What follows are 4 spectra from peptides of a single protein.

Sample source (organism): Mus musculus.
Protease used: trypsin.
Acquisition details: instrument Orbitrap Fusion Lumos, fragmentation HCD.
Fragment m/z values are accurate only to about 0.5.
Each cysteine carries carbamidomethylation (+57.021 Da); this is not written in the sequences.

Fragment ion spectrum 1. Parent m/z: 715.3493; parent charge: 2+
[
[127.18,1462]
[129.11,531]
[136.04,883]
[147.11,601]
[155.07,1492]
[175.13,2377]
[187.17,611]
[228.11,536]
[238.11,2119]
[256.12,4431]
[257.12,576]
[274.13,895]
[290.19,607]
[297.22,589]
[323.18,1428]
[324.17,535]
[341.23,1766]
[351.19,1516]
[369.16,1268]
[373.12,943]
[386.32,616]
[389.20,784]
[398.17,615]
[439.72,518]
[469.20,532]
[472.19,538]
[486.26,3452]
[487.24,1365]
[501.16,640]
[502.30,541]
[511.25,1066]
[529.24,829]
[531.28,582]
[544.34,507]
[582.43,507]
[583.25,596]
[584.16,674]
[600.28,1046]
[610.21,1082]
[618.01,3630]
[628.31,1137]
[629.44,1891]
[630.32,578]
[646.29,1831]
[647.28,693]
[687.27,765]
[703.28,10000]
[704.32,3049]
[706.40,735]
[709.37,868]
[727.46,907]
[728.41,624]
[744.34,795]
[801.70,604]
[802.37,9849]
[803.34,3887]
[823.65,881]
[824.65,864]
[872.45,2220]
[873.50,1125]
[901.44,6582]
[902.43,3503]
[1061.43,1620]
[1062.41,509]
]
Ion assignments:
a(2) 127.18
b(2) 155.07
y(1) 175.13
a(3) 228.11
b(3)-H2O 238.11
b(3) 256.12
y(2) 290.19
a(4) 341.23
b(4)-H2O 351.19
b(4) 369.16
y(3) 389.20
y(4)-NH3 469.20
y(4) 486.26
y(4) 13C 487.24
a(5) 501.16
b(5)-H2O 511.25
b(5) 529.24
y(9)^2 531.28
a(6) 600.28
b(6)-H2O 610.21
b(6) 628.31
y(5) 646.29
y(5) 13C 647.28
y(6) 703.28
y(6) 13C 704.32
parent-H2O^2 706.40
b(7)-H2O 709.37
b(7) 727.46
y(7) 802.37
y(7) 13C 803.34
y(8) 901.44
y(8) 13C 902.43
y(9) 1061.43
y(9) 13C 1062.41
Best hit: GPTLCVVGCPVDR (almost certain)

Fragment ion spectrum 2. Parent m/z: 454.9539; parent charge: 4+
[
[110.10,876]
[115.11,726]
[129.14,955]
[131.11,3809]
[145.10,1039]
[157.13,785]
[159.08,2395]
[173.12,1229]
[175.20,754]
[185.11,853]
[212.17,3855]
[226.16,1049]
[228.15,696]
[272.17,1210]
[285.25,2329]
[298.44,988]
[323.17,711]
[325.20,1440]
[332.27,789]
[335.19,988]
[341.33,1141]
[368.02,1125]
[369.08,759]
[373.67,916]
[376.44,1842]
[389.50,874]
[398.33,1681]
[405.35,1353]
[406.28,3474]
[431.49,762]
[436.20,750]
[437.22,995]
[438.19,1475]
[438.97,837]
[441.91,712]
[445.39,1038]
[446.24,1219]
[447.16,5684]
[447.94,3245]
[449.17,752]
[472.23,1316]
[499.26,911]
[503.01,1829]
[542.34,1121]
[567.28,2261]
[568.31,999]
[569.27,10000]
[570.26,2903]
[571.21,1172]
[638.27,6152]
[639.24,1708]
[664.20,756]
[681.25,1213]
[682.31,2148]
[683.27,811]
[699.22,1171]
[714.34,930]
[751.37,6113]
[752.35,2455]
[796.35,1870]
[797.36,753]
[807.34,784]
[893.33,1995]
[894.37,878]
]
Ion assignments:
Imm-H 110.10
a(2) 145.10
y(1)-H2O 157.13
b(2) 173.12
y(1) 175.20
y(4)^2 285.25
y(2) 335.19
y(7)^2 447.16
y(3) 472.23
y(4) 569.27
y(4) 13C 570.26
b(7)-H2O 681.25
y(5) 682.31
y(5) 13C 683.27
b(7) 699.22
y(6) or b(8) 796.35
y(7) 893.33
y(7) 13C 894.37
Best hit: DGTAHCGPQPNLPHCR (almost certain)

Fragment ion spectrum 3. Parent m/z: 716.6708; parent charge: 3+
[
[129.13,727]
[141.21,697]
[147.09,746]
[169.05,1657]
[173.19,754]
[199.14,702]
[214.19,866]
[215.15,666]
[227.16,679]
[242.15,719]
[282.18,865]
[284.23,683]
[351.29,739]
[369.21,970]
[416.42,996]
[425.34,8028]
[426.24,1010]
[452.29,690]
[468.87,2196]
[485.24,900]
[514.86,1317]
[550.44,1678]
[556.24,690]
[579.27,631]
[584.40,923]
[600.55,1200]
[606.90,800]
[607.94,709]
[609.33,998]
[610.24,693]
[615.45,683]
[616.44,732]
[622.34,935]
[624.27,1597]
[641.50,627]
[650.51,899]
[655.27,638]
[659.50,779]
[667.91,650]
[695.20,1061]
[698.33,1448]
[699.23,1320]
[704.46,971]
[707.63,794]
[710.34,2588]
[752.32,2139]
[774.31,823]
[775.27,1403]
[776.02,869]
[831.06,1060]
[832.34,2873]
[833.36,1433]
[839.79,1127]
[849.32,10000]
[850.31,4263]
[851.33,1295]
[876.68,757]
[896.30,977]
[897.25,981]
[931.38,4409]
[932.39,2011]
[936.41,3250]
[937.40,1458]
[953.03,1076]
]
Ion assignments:
y(7)^2 425.34
y(8)^2 468.87
b(9)^2 514.86
b(10)^2 550.44
b(11)^2 606.90
y(11)^2 609.33
b(12)^2 650.51
y(5) 695.20
y(6) 752.32
b(7) 832.34
b(7) 13C 833.36
y(7) 849.32
y(7) 13C 850.31
b(8) 931.38
b(8) 13C 932.39
y(8) 936.41
y(8) 13C 937.40
Best hit: LACSRDEVPALSPGSCCLR (almost certain)

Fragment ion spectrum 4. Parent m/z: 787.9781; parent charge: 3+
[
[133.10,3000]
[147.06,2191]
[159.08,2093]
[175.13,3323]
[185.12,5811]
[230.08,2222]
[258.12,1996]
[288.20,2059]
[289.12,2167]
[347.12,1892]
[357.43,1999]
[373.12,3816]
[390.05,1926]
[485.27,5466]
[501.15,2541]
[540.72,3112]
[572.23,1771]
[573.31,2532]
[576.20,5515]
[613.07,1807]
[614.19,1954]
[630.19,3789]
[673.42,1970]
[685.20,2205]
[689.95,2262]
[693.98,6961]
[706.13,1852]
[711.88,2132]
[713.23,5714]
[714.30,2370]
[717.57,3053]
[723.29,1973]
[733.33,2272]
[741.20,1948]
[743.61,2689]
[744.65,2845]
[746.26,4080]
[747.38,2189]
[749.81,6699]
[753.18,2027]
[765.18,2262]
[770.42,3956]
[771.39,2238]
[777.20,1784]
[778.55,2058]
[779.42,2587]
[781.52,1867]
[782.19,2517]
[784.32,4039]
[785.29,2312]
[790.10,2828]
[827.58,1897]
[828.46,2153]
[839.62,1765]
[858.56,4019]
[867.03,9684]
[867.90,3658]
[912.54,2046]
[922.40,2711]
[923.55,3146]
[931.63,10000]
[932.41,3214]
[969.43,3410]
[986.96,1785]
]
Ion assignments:
Imm-W 159.08
y(1) 175.13
a(2) 185.12
y(2) 288.20
b(3) 373.12
y(8)^2 485.27
b(4) 501.15
y(4) 576.20
b(5) 630.19
y(11)^2 693.98
y(5) 713.23
y(5) 13C 714.30
y(16)^3 717.57
y(17)^3 749.81
parent-H2O^3 782.19
y(6) 784.32
y(6) 13C 785.29
b(6) 790.10
y(13)^2 867.03
y(7) 912.54
y(14)^2 931.63
y(8) 969.43
Best hit: DPCQECWCQEGQAHCQLR (almost certain)

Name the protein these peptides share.
Kielin/chordin-like protein (Kcp, Q3U492).